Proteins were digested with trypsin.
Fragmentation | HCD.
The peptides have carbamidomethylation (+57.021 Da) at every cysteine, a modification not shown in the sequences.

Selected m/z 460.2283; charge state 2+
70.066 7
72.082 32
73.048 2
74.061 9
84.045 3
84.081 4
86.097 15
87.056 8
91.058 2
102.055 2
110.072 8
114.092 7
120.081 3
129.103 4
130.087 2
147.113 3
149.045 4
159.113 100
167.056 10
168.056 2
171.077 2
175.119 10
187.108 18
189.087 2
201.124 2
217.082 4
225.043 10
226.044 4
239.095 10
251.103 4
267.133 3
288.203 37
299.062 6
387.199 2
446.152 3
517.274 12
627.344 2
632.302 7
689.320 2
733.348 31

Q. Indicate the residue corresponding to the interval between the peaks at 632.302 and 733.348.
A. The distance between the peaks is 101.046, which fits the residue mass of threonine (T), 101.048.

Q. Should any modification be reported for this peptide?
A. No modification to report.

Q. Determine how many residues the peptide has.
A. It contains 8 residues.

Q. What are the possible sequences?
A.
- SVTDNDIR (99%)

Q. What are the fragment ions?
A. y1 175.119; y2 288.203; y4 517.274; y5 632.302; y6 733.348; b2 187.108; a2 159.113; internal TD-28 189.087; internal VT 201.124; internal TD 217.082; internal TDND 446.152; imm V 72.082; imm T 74.061; imm L/I 86.097; imm N 87.056

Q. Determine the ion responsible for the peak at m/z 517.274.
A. The ion y4 accounts for m/z 517.274: the last 4 residues (NDIR), charge 1+.

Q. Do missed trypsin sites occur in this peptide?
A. It has none.

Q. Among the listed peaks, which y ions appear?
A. y1, y2, y4, y5 and y6.